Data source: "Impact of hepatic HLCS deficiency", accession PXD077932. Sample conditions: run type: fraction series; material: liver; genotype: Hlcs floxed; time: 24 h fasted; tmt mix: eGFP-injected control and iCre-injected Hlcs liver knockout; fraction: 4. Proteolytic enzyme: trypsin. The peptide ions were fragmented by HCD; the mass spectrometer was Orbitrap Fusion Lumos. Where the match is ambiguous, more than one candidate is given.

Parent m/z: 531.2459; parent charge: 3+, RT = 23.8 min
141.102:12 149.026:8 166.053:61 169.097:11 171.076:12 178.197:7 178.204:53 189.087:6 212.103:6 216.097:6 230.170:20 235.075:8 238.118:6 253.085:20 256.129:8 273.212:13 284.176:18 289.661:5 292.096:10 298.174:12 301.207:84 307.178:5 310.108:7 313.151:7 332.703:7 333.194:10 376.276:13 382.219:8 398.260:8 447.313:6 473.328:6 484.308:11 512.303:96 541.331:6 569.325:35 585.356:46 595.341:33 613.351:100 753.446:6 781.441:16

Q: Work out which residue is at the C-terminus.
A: That is methionine (M).

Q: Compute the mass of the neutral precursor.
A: (m/z − 1.00728) × 3 = 1590.716 Da.

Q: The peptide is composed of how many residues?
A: Residue count: 15.

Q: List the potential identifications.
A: (tmt)-APNTPASGANGDGSM(ox)
Confidence: very high, 99%

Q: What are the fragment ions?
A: 613.351 [b4+], 512.303 [b3+], 301.207 [b1+], 166.053 [y1+], 585.356 [a4+], 595.341 [b4-H2O+], 230.170 [cleaved tag], 253.085 [y2+], 781.441 [b6+], 273.212 [a1+], 141.102 [internal-PA-CO], 169.097 [internal-PA], 484.308 [a3+], 292.096 [y3-H2O+], 256.129 [internal-PAS], 398.260 [b2+], 235.075 [y2-H2O+], 313.151 [internal-PNT], 310.108 [y3+], 238.118 [internal-PAS-H2O], 753.446 [a6+], 189.087 [y2-CH4SO+], 216.097 [internal-NT], 212.103 [internal-PN]